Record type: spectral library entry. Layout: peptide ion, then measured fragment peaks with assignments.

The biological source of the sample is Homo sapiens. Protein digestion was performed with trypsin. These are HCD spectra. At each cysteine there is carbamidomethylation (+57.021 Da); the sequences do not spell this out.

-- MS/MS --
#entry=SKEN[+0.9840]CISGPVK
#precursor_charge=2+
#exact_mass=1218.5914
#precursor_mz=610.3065
m/z (Th)  rel_int   Annotation
101.071   0.04
110.072   0.08
129.102   1.00      y1-H2O
130.086   0.10      y1-NH3
133.043   0.09      imm(C(cam))
144.102   0.22
147.113   0.26      y1
175.118   0.09
191.084   0.18
196.145   0.09
197.128   0.09
198.123   0.05      b2-H2O
214.155   0.20
216.134   0.48      b2
219.080   0.17
224.139   0.05
239.175   0.05
257.185   0.12
296.160   0.15
327.166   0.09      b3-H2O
343.232   0.10      y3
345.174   0.15      b3
365.188   0.05
388.187   0.05
400.255   0.13      y4
448.273   0.23
460.200   0.11      b4
468.202   0.12
487.288   0.22      y5
545.736   0.04
546.752   0.04
551.823   0.10
553.323   0.08
561.837   0.74
566.784   0.14      y10++
572.284   0.05
587.772   0.13
592.283   0.05
600.799   0.45
604.887   0.09
644.369   0.12
715.404   0.14
748.350   0.10
758.471   0.10
760.405   0.24      y7
775.372   0.34
776.363   0.05
786.445   0.10
835.389   0.18
874.450   0.04
875.432   0.38      y8
876.421   0.12
900.490   0.11
906.419   0.12
935.403   0.22
977.467   0.29
986.473   0.16      y9-H2O
987.448   0.04      y9-NH3
1001.527  0.09
1003.479  0.10
1004.474  0.68      y9
1048.478  0.04
1072.541  0.04
1073.512  0.05      b10
Confidence: probable, 90%

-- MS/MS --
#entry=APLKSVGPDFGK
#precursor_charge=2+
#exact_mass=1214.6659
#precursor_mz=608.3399
m/z (Th)  rel_int   Annotation
110.072   0.10
120.081   0.15      imm(F)
129.092   0.04
129.102   0.90      y1-H2O
130.087   0.13      y1-NH3
132.077   0.08
136.076   0.12
141.103   0.19      a2
147.113   0.20      y1
157.134   0.17
169.097   0.33      b2
175.119   0.26
185.129   0.11
186.123   0.05      y2-H2O
204.134   0.17      y2
216.099   0.20
232.141   0.05
242.186   0.11
243.108   0.16
246.156   0.10
282.181   0.15      b3
287.134   0.05
288.202   0.28
302.359   0.08
339.239   0.09      internal-PLK
351.203   0.27      y3
410.278   0.12      b4
465.265   0.10
467.751   0.11      y9++
489.343   0.05
512.258   0.05
514.300   0.48
515.781   0.25      y10-NH3++
554.295   0.05
563.242   0.23
567.799   0.04
572.821   0.45      y11++
576.805   1.00
585.268   0.05
589.812   0.37
590.321   0.29
598.821   0.10
599.338   0.17      p-H2O++
599.823   0.16      p-NH3++
620.303   0.34      y6
625.325   0.18
636.347   0.08
639.313   0.22
660.332   0.12
681.872   0.24
682.363   0.10
697.367   0.20
703.305   0.21
719.370   0.12      y7
772.409   0.11
806.406   0.60      y8
865.485   0.15      b9
901.448   0.13
902.458   0.20
929.400   0.05
934.497   0.29      y9
1047.585  0.14      y10
1149.621  0.09
1178.649  0.04
Confidence: confident, 99%

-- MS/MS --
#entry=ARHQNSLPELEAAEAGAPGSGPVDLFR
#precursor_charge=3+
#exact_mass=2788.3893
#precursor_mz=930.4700
m/z (Th)  rel_int   Annotation
110.071   0.04      imm(H)
120.081   0.06      imm(F)
155.081   0.05      internal-PG
175.119   0.06      y1
183.149   0.04
200.139   0.04
201.086   0.05      internal-EA
219.149   0.04
226.118   0.04      internal-GAP
227.102   0.10      internal-PE
252.179   0.07
272.124   0.05      internal-EAA
314.170   0.03      internal-LEA
340.186   0.09      internal-LPE
435.270   0.20      y3
469.229   0.10      internal-PELE
517.261   0.15      b9++
522.776   0.22      y10++
540.266   0.09      internal-PELEA
550.298   0.03      y4
573.803   0.13      b10++
610.282   0.03
624.828   0.04
629.816   0.04      b11-NH3++
638.325   0.28      b11++
638.825   0.30      b11++ isotope
673.843   0.32      b12++
674.344   0.33      b12++ isotope
694.340   0.06      b6
709.361   0.20      b13++
709.862   0.21      b13++ isotope
740.345   0.04
746.417   0.06      y6
765.375   0.03      b14-NH3++
773.882   0.18      b14++
774.383   0.20      b14++ isotope
779.426   0.11      a7
803.441   0.10      y7
807.420   0.51      b7
809.407   0.11      b15++
829.405   0.03      b16-NH3++
837.912   0.09      b16++
838.412   0.16      b16++ isotope
848.424   0.09
873.931   0.06
890.472   0.08      y8
947.492   0.11      y9
999.503   0.07
1033.515  0.10      b9
1044.545  1.00      y10
1115.584  0.07      y11
1122.010  0.04
1122.511  0.08
1146.594  0.06      b10
1147.600  0.06      b10 isotope
1172.603  0.28      y12
1243.640  0.11      y13
1275.643  0.07      b11
1347.684  0.09
1372.679  0.06      y14
1373.682  0.06      y14 isotope
1394.708  0.03
1395.708  0.03
1746.843  0.05
Confidence: confident, 99%

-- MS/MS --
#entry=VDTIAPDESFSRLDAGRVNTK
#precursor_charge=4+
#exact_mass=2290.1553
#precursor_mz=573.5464
m/z (Th)  rel_int   Annotation
120.081   0.06      imm(F)
127.087   0.04
129.102   0.09      y1-H2O
130.087   0.03      y1-NH3
136.076   0.09
141.103   0.05      internal-AP-CO
143.118   0.03
147.112   0.04      y1
155.081   0.04
169.097   0.10      internal-AP
169.133   0.03
175.119   0.04
185.092   0.03      internal-PD-CO
185.165   0.08
187.108   0.10      a2
187.144   0.23      internal-TI-CO
213.088   0.06      internal-PD
213.160   0.04
215.103   0.18      b2
215.139   0.13      internal-TI
217.082   0.05      internal-DT
249.160   0.07
277.154   0.03
284.161   0.06
286.176   0.03      internal-TIA
298.139   0.08      b3-H2O
312.155   0.11      internal-DTI-H2O
316.150   0.11      b3
330.166   0.04      internal-DTI
373.220   0.09      y7++
383.236   0.05
401.198   0.03
448.735   0.03
527.280   0.04      y14+++
544.276   0.04
554.805   0.06
555.278   0.05
564.309   0.04
565.624   0.03      y15+++
577.299   0.03
591.969   0.05
592.299   0.06
597.971   1.00      y16+++
616.796   0.04
621.650   0.49      y17+++
632.629   0.03
665.655   0.04
670.320   0.04
682.376   0.04      y12++
685.401   0.08
725.890   0.11      y13++
726.378   0.09
745.436   0.05      y7
783.907   0.15
790.412   0.21      y14++
832.409   0.05
842.403   0.03
847.925   0.29      y15++
867.925   0.03
887.940   0.03      y16-NH3++
896.453   0.51      y16++
898.919   0.03
931.972   0.31      y17++
942.459   0.04
Confidence: confident, 99%

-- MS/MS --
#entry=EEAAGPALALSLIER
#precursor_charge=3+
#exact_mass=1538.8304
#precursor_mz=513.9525
m/z (Th)  rel_int   Annotation
102.056   0.08      a1
110.072   0.11
115.087   0.08
120.081   0.72
129.103   0.32
130.087   0.05
136.076   0.10
143.118   0.10
147.113   0.16
155.082   0.09      internal-GP
157.134   0.19      internal-AL-CO
158.093   0.08      y1-NH3
168.069   0.08
169.098   0.09      internal-PA
173.129   0.12      internal-LS-CO
175.119   0.67      y1
185.129   0.09      internal-AL
198.082   0.10
199.181   0.12
201.123   0.15      internal-LS
226.119   0.17      internal-AGP
228.136   0.04
231.099   0.09      a2
241.082   0.08      b2-H2O
244.165   0.15
246.157   0.10
282.182   0.05      internal-PAL
284.126   0.05
287.135   0.13      y2-NH3
297.156   0.08      internal-AAGP
301.189   0.08
304.163   0.13      y2
312.119   0.22      b3-H2O
327.180   0.05
335.176   0.05
359.240   0.15
382.248   0.05
410.239   0.11
410.306   0.11
417.246   0.34      y3
425.260   0.12
428.315   0.08
440.178   0.17      b5-H2O
446.327   0.12
458.191   0.10      b5
458.309   0.10
459.312   0.11
464.337   0.15
530.330   0.29      y4
537.234   0.09      b6-H2O
572.355   0.24
573.356   0.26
581.352   0.19
608.266   0.15      b7-H2O
614.354   0.05
617.363   1.00      y5
626.278   0.30      b7
645.375   0.05
697.422   0.11
730.447   0.54      y6
739.361   0.11      b8
801.485   0.48      y7
810.394   0.04      b9
914.558   0.09      y8
Confidence: confident, 99%